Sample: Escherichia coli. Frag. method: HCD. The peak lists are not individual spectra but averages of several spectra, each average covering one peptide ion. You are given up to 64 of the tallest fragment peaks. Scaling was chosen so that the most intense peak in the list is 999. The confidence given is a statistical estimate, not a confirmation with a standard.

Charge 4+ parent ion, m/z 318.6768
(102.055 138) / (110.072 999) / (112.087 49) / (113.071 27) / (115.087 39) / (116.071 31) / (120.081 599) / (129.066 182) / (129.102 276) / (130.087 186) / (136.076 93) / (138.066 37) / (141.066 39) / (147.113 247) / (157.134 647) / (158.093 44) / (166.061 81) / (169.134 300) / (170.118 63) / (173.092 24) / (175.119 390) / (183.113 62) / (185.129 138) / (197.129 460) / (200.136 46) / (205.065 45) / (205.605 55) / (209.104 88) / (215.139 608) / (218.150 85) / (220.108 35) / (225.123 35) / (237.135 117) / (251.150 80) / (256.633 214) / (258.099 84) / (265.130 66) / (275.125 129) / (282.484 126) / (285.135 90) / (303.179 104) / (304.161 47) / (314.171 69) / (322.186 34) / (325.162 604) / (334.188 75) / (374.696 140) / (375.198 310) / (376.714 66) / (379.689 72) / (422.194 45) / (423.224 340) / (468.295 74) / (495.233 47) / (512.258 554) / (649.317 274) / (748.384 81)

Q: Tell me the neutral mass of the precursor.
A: Result 1270.678 Da; calc: (m/z − 1.00728) × 4.

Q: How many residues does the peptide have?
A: The peptide is 11 residues long.

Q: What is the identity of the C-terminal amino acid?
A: It is arginine (R).

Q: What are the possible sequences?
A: AIEIPVHHAER
Estimated confidence: 0.99

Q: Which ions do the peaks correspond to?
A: {"102.055": "imm. E", "110.072": "imm. H", "112.087": "imm. R-NH3", "157.134": "a(2)+", "158.093": "y(1)-NH3+", "169.134": "int PV-CO", "175.119": "y(1)+", "185.129": "b(2)+", "197.129": "int PV", "209.104": "int HA", "237.135": "int VH", "256.633": "y(4)++", "275.125": "int HH", "282.484": "y(7)+++", "304.161": "y(2)+", "314.171": "b(3)+", "325.162": "y(5)++", "334.188": "int PVH", "374.696": "y(6)++", "375.198": "y(3)+", "423.224": "y(7)++", "495.233": "y(4)-NH3+", "512.258": "y(4)+", "649.317": "y(5)+", "748.384": "y(6)+"}

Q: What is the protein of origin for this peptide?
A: Undecaprenyl-phosphate 4-deoxy-4-formamido-L-arabinose transferase (arnC, P77757), residues 195 to 205.

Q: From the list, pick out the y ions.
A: y1, y2, y3, y4, y5, y6 and y7.

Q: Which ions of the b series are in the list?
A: b2 and b3.